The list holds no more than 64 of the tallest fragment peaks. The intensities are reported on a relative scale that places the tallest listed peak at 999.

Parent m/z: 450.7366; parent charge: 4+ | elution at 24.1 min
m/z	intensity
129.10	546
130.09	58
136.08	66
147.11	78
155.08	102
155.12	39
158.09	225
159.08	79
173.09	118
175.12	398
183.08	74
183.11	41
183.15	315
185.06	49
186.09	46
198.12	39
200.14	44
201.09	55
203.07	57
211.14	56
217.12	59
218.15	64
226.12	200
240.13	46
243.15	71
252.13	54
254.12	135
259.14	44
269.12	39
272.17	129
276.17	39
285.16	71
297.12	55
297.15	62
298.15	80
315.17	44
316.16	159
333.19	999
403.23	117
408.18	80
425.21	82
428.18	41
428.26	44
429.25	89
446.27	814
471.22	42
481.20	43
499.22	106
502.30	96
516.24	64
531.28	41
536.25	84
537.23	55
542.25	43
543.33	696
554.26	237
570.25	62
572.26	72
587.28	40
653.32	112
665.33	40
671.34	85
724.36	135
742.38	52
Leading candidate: EANKEVAKDSNAPIGTR
Conf.: 0.99
Formula: C74H126N24O28 | Mass error: -0.0 ppm | Intensity explained: 66% | From protein: Glucose-repressible gene protein (ALT_7230, A0AAN5YLY5) | Location: 25-41 | Measured neutral mass: 1798.917 Da
Fragment assignments: y1+ = 175.12, y2+ = 276.17, y3+ = 333.19, y4+ = 446.27, y5+ = 543.33, y5++ = 272.17, b2+ = 201.09, b5+ = 572.26, b6+ = 671.34, b7+ = 742.38, y1-NH3+ = 158.09, y2-NH3+ = 259.14, y3-NH3+ = 316.16, y4-NH3+ = 429.25, b2-H2O+ = 183.08, b3-H2O+ = 297.12, b4-H2O+ = 425.21, b5-H2O+ = 554.26, b6-H2O+ = 653.32, b7-H2O+ = 724.36, a2+ = 173.09, int. GT = 159.08, int. PI-CO = 183.15, int. DS-H2O = 185.06, int. AN = 186.09, int. AK = 200.14, int. DS = 203.07, int. PI = 211.14, int. NK = 243.15

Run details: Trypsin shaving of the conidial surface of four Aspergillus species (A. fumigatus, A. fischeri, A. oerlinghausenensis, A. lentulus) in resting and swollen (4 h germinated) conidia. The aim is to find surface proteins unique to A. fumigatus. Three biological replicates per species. Sample details: material: conidial surface peptides (trypsin shaving); medium: potato dextrose agar. The sample was digested using trypsin. Tandem mass spectra were obtained on Q Exactive HF.